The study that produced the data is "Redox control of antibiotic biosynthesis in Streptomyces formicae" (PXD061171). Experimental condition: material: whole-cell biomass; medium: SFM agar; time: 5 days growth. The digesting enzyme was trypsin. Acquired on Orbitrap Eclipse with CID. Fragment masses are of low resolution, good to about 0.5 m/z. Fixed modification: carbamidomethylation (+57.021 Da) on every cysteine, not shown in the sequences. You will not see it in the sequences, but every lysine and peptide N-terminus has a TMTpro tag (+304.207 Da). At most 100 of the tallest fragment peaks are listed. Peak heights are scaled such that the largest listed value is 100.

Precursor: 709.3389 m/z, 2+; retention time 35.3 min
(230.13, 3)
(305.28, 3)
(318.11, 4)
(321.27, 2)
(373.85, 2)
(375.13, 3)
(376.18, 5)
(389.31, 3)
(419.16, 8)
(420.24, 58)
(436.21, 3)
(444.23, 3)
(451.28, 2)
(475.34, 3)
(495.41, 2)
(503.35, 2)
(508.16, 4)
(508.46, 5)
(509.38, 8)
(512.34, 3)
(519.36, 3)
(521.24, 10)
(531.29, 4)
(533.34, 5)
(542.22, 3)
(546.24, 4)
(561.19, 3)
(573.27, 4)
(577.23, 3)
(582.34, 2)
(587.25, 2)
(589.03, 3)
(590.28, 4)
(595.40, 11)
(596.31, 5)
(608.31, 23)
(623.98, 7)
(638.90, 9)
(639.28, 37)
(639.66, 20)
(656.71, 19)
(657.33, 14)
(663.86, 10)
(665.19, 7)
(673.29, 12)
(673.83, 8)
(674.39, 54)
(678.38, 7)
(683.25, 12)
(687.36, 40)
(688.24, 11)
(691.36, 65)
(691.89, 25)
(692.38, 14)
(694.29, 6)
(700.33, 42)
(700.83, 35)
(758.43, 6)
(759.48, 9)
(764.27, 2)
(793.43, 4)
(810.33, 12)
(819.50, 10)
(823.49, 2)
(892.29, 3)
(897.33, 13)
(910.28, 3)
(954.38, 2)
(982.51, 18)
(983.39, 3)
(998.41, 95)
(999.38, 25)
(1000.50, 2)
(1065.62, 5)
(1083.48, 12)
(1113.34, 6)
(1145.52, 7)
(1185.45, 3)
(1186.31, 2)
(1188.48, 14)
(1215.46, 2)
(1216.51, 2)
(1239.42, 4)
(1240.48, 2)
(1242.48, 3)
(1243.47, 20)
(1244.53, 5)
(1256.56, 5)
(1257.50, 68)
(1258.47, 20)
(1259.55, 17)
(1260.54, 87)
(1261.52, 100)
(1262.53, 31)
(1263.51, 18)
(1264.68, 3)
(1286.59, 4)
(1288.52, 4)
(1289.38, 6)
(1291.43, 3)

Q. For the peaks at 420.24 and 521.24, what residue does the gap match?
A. The peaks are 101.00 apart, matching threonine (T) with residue mass 101.05.

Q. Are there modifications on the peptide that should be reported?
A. No modifications to list.

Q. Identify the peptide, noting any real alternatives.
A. DTSPNYTCR
Match probability: 0.99

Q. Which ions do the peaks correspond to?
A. y2-NH3 = 318.11 | y3-NH3 = 419.16 | b1 = 420.24 | y3 = 436.21 | b2-H2O = 503.35 | b2 = 521.24 | b3-H2O = 590.28 | b3 = 608.31 | b4-H2O = 687.36 | b4-H2O M+1 = 688.24 | precursor-H2O++ = 700.33 | y6 = 810.33 | b5 = 819.50 | y7 = 897.33 | b6 = 982.51 | b6 M+1 = 983.39 | y8 = 998.41 | y8 M+1 = 999.38 | b7 = 1083.48 | b8 = 1243.47 | b8 M+1 = 1244.53

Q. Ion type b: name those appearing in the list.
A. b1, b2, b3, b5, b6, b7 and b8.

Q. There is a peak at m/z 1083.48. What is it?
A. At m/z 1083.48 the ion is b7, which denotes the first 7 residues (DTSPNYT), charge 1+.

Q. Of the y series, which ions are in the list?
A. y3, y6, y7 and y8.